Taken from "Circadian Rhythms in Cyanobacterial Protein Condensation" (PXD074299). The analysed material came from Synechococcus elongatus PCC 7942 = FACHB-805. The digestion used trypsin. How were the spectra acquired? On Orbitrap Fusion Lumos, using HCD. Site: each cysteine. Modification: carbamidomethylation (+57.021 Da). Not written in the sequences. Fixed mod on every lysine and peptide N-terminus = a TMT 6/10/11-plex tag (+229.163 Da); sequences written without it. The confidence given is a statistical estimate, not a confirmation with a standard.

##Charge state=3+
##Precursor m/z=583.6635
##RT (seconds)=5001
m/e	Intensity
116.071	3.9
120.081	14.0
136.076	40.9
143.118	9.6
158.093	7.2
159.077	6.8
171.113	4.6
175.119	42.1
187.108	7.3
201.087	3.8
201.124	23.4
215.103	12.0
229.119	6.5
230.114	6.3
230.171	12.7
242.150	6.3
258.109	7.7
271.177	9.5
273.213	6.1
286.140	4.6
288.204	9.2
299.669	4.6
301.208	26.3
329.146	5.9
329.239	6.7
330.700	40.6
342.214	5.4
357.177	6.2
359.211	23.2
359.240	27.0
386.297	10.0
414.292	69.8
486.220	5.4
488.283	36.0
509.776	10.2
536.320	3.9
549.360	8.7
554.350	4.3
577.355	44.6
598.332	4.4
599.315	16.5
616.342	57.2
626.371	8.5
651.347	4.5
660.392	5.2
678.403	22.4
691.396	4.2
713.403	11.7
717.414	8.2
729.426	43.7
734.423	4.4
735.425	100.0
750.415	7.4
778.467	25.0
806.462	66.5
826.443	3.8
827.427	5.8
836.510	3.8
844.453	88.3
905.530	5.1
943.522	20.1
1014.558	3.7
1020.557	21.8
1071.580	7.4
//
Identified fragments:
y1 +R	175.119
y2 +L	288.204
y3 +A	359.240
y4 +E	488.283
y5 +Q	616.342
y6 +L	729.426
y7 +D	844.453
y8 +V	943.522
y9 +A	1014.558
y10 +G	1071.580
b1 +A	301.208
b2 +L	414.292
b3 +Y	577.355
b4 +T	678.403
b5 +G	735.425
b6 +A	806.462
b7 +V	905.530
b8 +D	1020.557
y1-NH3	158.093
y2-NH3	271.177
y3-NH3	342.214
y5-H2O	598.332
y5-NH3	599.315
y5-H2O++	299.669
y7-H2O	826.443
y7-NH3	827.427
b4-H2O	660.392
b5-H2O	717.414
a1	273.213
a2	386.297
a3	549.360
a6	778.467
AV-CO internal	143.118
TG internal	159.077
AV internal	171.113
VD-CO internal	187.108
EA internal	201.087
DL-CO internal	201.124
VD internal	215.103
DL internal	229.119
TGA internal	230.114
LQ internal	242.150
QE internal	258.109
AVD internal	286.140
QEA internal	329.146
DLQ internal	357.177
DLQE internal	486.220
Imm-Y	136.076
intact tag	230.171
Sequence: ALYTGAVDLQEALR (99%)
Elemental formula: C75[13C]4H130N19[15N]O24 | Mass error: +0.9 ppm | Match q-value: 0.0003 | From protein: 1-(5-phosphoribosyl)-5-[(5-phosphoribosylamino)methylideneamino] imidazole-4-carboxamide isomerase (hisA, Q8GJM0) | Location: 224-237 | Observed mass: 1747.969 Da